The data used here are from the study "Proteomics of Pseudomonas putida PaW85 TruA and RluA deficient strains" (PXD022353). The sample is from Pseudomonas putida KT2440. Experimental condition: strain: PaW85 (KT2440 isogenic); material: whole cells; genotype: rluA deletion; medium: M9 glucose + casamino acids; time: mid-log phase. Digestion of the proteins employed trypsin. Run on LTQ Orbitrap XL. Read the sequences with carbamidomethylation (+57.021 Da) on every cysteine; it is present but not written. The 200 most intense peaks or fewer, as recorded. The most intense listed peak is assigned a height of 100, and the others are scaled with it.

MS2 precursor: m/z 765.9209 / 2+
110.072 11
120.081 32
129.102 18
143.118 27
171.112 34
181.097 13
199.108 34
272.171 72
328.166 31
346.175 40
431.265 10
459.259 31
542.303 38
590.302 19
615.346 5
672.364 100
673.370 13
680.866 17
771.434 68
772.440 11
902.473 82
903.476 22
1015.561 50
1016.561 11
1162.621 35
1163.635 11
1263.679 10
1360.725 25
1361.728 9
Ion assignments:
imm F	120.081
a_2	143.118
b_2	171.112
PT-H2O internal	181.097
PT internal	199.108
y_2	272.171
PTF-H2O internal	328.166
PTF internal	346.175
PTFL internal	459.259
PTFLM internal	590.302
y_5	615.346
y_6	672.364
y_6 isotope	673.370
y_12++	680.866
y_7	771.434
y_7 isotope	772.440
y_8	902.473
y_8 isotope	903.476
y_9	1015.561
y_9 isotope	1016.561
y_10	1162.621
y_11	1263.679
y_12	1360.725
y_12 isotope	1361.728
Proposed peptides:
1. AVPTFLMVGTLEPR (confident, 99%)
Modifications: none
Calculated monoisotopic mass: 1529.8276 Da
Precursor error: -0.2 ppm
Explained intensity: 90%
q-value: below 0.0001
From protein: Mannosyltransferase (PP_1780, Q88LZ6)